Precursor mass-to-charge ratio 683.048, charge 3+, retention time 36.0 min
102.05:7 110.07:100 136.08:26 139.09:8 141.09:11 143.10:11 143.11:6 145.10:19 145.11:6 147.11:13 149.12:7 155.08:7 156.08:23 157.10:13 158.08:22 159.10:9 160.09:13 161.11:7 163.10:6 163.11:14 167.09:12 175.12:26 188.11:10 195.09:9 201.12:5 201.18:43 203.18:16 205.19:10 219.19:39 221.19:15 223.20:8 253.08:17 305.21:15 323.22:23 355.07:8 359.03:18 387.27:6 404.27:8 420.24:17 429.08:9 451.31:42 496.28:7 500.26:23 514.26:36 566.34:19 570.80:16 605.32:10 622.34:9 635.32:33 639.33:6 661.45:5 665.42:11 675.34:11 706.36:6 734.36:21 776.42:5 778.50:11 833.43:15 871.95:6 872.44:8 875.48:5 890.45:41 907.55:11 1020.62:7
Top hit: (itraq8)-DANEVGHLELVDK(itraq8)
Match confidence: almost certain, 99%
Close rivals: none close
Molecular formula: C75[13C]14H147N23[15N]2O29 | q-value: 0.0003 | Precursor neutral mass: 2046.122 Da | Residues the ladder does not order: A2-N3
Peak annotations:
mz,ion
102.05,E immonium
110.07,H immonium
420.24,b1
451.31,y1
514.26,b7 2+
566.34,y2
570.80,b8 2+
605.32,b3
635.32,b9 2+
665.42,y3
706.36,a4
734.36,b4
778.50,y4
833.43,b5
872.44,b6-H2O
890.45,b6
907.55,y5
1020.62,y6

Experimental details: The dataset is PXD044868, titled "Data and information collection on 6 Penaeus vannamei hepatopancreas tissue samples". Sample organism: Penaeus vannamei. The sample: material: hepatopancreas; treatment: white spot syndrome virus infection; time: 12 h post infection. Digest: trypsin. Spectrometer: Q Exactive HF.